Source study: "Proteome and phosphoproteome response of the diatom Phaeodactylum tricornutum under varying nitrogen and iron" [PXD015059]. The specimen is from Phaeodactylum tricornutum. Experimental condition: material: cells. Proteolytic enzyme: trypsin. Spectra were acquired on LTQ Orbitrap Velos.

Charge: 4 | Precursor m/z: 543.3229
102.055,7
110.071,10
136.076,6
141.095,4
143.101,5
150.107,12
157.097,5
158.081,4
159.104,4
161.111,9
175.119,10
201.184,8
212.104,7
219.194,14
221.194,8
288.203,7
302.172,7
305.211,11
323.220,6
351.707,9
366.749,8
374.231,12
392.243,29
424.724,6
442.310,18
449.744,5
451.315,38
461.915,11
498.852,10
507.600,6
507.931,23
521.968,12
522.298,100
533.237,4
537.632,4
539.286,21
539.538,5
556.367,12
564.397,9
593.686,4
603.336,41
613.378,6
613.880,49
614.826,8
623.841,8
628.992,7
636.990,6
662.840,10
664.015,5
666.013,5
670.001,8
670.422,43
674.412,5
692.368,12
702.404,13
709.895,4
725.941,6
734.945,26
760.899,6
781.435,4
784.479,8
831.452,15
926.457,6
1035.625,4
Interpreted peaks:
451.315 → y1 +K(+304.21)
442.310 → y2²⁺ +K(+304.21)
498.852 → y3²⁺ +L
556.367 → y4²⁺ +D
613.880 → y5²⁺ +D
670.422 → y6²⁺ +I
734.945 → y7²⁺ +E
784.479 → y8²⁺ +V
593.686 → y10³⁺ +PN
392.243 → b1 +(+304.21)-S
603.336 → b3 +PN
702.404 → b4 +V
831.452 → b5 +E
725.941 → y7-H2O²⁺
674.412 → a4
102.055 → imm E
305.211 → tag ion
Candidate peptides: {"(+304.21)-SPNVEIDDLK(+304.21)K(+304.21)": "very high"}
Theoretical neutral mass: 2169.2773 Da
Intensity explained: 42%
Bond coverage: 9 of 10
Protein match: Uncharacterized protein (PHATRDRAFT_bd1209, B7S3R8)
Residues: 180-190
Taxon: Phaeodactylum tricornutum